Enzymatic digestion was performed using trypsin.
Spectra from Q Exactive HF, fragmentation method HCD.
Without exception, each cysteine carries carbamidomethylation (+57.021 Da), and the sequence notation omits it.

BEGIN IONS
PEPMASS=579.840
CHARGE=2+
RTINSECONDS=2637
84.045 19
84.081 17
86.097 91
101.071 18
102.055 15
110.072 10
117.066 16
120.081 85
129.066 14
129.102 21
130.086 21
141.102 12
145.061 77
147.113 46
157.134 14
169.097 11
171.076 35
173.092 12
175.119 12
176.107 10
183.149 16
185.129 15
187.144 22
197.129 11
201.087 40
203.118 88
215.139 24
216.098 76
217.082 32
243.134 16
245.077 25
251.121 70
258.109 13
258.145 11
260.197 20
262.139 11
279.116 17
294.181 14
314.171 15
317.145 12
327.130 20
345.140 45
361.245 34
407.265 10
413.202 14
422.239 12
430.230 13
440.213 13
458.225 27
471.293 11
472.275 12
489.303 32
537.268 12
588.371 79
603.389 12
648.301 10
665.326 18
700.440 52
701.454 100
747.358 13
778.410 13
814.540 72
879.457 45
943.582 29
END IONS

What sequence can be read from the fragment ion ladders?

The precursor sits at m/z 579.840 with charge 2+, so the neutral mass is 1157.665 Da.

Here is the y series, read from the C-terminus and starting from water plus a proton (19.018):
y1 147.113: +128.095 = K
y2 260.197: +113.084 = L/I
y3 361.245: +101.048 = T
y4 489.303: +128.058 = Q
y5 588.371: +99.068 = V
y6 701.454: +113.083 = L/I
y7 814.540: +113.086 = L/I
y8 943.582: +129.042 = E
Difference between MH+ and the last y ion: 215.09 = a gap, perhaps N + T, or Q + S

Here is the b series, read from the N-terminus and starting from a proton (1.007):
b2 145.061: +144.054 = a gap, perhaps G + S
b3 216.098: +71.037 = A
b4 345.140: +129.042 = E
b5 458.225: +113.085 = L/I

Putting the steps together: [144.054 Da]AELLVQTLK. This is not a full sequence. Any L could be I.

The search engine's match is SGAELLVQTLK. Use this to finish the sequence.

144.054 Da is SG, whose residues add up to 144.053.
Calculated mass 1157.666 Da; observed 1157.665 Da.

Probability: 99%
Annotated peaks:
701.454 y6
86.097 imm. L/I
588.371 y5
145.061 b2
216.098 b3
814.540 y7
147.113 y1
345.140 b4
201.087 int(AE)
361.245 y3
489.303 y4
943.582 y8
458.225 b5
215.139 int(TL)
187.144 int(TL-CO)
130.086 y1-NH3
129.102 y1-H2O
327.130 b4-H2O
260.197 y2
84.045 imm. E-H2O
101.071 imm. Q
84.081 imm. K-NH3
117.066 a2
243.134 int(EL)
314.171 int(AEL)
102.055 imm. E
129.066 int(GA)
258.109 int(GAE)
430.230 a5
440.213 b5-H2O
317.145 a4
472.275 y4-NH3
173.092 int(AE-CO)
197.129 int(TL-H2O)
471.293 y4-H2O
Likely interfering peptide: FMTIQDFQK, 2+, precursor 579.29. Ions: b2 279.116, y3 422.239, y4 537.268, y5 665.326, y6 778.410, y7 879.457